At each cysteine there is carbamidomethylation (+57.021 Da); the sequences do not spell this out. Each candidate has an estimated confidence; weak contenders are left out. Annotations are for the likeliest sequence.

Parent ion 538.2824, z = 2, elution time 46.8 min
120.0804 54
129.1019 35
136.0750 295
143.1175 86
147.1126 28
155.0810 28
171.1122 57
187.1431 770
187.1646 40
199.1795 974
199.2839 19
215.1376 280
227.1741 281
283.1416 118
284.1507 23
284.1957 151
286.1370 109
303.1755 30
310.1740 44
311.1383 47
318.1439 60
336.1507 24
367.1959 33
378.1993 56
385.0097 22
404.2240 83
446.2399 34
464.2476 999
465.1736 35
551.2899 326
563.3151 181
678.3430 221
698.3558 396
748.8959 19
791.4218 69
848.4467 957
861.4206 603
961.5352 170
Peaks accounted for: 120.0804 immonium F; 136.0750 immonium Y; 187.1431 a2; 215.1376 b2; 303.1755 y3; 378.1993 b3; 404.2240 y4; 551.2899 y5; 698.3558 y6; 861.4206 y7
Call: TLYFFTAGR [0.99]
Molecular formula: C52H74N12O13
Theoretical neutral mass: 1074.5498 Da
Precursor error: +0.4 ppm
Share of listed intensity explained: 37%
Bonds covered: 5 of 8
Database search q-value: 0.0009
Species: Caenorhabditis elegans
Measured neutral mass: 1074.550 Da
Order not fixed by the main ion series: T1-L2, A7-R9

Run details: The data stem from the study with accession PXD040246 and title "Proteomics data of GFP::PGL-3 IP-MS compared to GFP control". Sample organism: Caenorhabditis elegans. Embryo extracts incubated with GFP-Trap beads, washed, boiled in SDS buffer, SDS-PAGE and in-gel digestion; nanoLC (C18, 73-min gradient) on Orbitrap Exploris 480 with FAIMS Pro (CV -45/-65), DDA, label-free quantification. Experimental condition: material: embryos; treatment: heat stress (26 °C); extract: GFP-Trap immunoprecipitation. Proteolysis was carried out with trypsin. MS instrument: Orbitrap Exploris 480 | fragmentation: HCD.